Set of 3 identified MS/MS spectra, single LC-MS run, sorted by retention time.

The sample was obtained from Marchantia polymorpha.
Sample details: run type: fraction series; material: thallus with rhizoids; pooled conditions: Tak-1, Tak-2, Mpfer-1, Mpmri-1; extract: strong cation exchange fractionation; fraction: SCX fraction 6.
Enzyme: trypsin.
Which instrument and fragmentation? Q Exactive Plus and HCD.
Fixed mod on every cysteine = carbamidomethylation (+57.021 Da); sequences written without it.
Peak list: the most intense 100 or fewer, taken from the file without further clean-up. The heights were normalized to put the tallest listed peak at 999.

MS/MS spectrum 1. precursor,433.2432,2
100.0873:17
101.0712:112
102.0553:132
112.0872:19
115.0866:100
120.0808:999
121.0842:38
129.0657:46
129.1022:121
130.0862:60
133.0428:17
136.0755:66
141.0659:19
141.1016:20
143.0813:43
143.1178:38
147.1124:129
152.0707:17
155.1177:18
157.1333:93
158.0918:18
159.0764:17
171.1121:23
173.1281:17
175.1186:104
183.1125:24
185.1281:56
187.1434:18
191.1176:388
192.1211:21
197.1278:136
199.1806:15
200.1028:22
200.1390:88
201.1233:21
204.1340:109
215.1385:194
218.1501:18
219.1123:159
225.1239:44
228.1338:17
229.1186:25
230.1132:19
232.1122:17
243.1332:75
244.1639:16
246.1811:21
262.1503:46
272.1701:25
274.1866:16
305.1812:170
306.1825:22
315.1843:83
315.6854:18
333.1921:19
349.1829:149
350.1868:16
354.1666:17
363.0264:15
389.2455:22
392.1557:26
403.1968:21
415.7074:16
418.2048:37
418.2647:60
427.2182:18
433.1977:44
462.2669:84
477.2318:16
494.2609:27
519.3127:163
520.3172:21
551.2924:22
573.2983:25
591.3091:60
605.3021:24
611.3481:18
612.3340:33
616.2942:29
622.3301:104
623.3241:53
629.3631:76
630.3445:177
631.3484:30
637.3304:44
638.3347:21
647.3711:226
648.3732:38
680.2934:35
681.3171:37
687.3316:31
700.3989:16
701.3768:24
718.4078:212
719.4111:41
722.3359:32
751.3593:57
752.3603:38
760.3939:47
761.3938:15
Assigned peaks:
147.1124 → y1
204.1340 → y2
305.1812 → y3
418.2647 → y4
519.3127 → y5
647.3711 → y6
718.4078 → y7
219.1123 → b2
129.1022 → y1-H2O
130.0862 → y1-NH3
201.1233 → y4-NH3++
629.3631 → y6-H2O
630.3445 → y6-NH3
315.1843 → y6-H2O++
700.3989 → y7-H2O
701.3768 → y7-NH3
191.1176 → a2
141.0659 → int(TG-H2O)
159.0764 → int(TG)
187.1434 → int(TL-CO)
197.1278 → int(TL-H2O)
200.1028 → int(AQ)
215.1385 → int(TL)
230.1132 → int(QT)
101.0712 → Imm-Q
120.0808 → Imm-F
121.0842 → Imm-F M+1
192.1211 → a2 M+1
306.1825 → y3 M+1
315.6854 → y6-H2O++ M+1
520.3172 → y5 M+1
631.3484 → y6-NH3 M+1
648.3732 → y6 M+1
719.4111 → y7 M+1
ID: FAQTLTGK
Assignment confidence: 99%
Chemical formula: C39H64N10O12
Precursor mass error: +1.5 ppm

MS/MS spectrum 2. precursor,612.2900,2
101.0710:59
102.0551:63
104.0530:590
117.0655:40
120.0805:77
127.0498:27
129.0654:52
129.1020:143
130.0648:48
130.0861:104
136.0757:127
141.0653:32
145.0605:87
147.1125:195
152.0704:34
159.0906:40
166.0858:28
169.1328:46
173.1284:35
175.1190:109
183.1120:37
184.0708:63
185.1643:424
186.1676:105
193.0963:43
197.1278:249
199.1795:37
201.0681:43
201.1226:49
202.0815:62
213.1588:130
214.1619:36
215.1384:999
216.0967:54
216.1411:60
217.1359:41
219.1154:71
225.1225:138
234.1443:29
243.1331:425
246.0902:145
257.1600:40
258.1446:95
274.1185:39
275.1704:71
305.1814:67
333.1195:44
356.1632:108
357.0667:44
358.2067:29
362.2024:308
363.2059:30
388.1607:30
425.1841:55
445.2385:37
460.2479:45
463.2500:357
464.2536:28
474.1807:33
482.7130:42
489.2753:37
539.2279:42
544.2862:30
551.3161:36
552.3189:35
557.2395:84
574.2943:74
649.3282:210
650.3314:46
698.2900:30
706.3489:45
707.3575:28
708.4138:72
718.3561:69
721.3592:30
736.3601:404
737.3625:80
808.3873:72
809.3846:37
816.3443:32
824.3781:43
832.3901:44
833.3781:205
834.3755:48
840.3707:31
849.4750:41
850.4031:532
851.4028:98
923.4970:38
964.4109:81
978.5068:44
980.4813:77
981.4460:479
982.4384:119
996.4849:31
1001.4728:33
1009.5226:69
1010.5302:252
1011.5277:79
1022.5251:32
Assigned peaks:
147.1125 → y1
275.1704 → y2
362.2024 → y3
463.2500 → y4
649.3282 → y5
736.3601 → y6
850.4031 → y7
981.4460 → y8
243.1331 → b2
129.1020 → y1-H2O
130.0861 → y1-NH3
257.1600 → y2-H2O
258.1446 → y2-NH3
445.2385 → y4-H2O
718.3561 → y6-H2O
832.3901 → y7-H2O
833.3781 → y7-NH3
964.4109 → y8-NH3
482.7130 → y8-NH3++
225.1225 → b2-H2O
356.1632 → b3-H2O
557.2395 → b5-H2O
102.0551 → a1
215.1384 → a2
184.0708 → int(NS-H2O)
202.0815 → int(NS)
216.0967 → int(SQ)
246.0902 → int(MN)
274.1185 → int(SW)
333.1195 → int(MNS)
388.1607 → int(NSW)
101.0710 → Imm-Q
104.0530 → Imm-M
159.0906 → Imm-W
216.1411 → a2 M+1
363.2059 → y3 M+1
464.2536 → y4 M+1
650.3314 → y5 M+1
737.3625 → y6 M+1
834.3755 → y7-NH3 M+1
851.4028 → y7 M+1
ID: ELMNSWTSQK
Assignment confidence: 99%
Chemical formula: C52H82N14O18S
Precursor mass error: +0.2 ppm

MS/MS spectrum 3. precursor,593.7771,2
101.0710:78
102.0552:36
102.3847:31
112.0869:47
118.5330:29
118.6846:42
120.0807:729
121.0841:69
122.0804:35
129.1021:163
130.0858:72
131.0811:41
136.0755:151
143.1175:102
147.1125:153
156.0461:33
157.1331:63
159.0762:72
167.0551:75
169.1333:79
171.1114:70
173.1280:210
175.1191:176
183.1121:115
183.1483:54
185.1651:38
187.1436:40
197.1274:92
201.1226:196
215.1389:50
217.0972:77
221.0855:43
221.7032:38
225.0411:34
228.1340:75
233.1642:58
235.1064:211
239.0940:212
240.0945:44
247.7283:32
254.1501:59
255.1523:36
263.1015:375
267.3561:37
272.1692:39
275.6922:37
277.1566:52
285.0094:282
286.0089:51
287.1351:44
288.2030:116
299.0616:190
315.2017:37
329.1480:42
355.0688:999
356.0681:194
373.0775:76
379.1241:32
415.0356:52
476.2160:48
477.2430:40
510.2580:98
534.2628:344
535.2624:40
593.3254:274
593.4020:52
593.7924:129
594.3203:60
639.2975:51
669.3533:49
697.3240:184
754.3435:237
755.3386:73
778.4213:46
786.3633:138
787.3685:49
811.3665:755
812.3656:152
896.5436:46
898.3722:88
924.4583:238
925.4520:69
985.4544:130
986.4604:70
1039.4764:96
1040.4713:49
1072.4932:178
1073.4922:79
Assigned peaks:
175.1191 → y1
477.2430 → y4
534.2628 → y5
697.3240 → y6
754.3435 → y7
811.3665 → y8
924.4583 → y9
1039.4764 → y10
263.1015 → b2
235.1064 → a2
228.1340 → int(LGG)
101.0710 → Imm-Q
112.0869 → Imm-R-NH3
120.0807 → Imm-F
136.0755 → Imm-Y
121.0841 → Imm-F M+1
535.2624 → y5 M+1
812.3656 → y8 M+1
1040.4713 → y10 M+1
ID: FDLGGYGSSQR
Assignment confidence: 99%
Chemical formula: C51H75N15O18
Precursor mass error: -1.5 ppm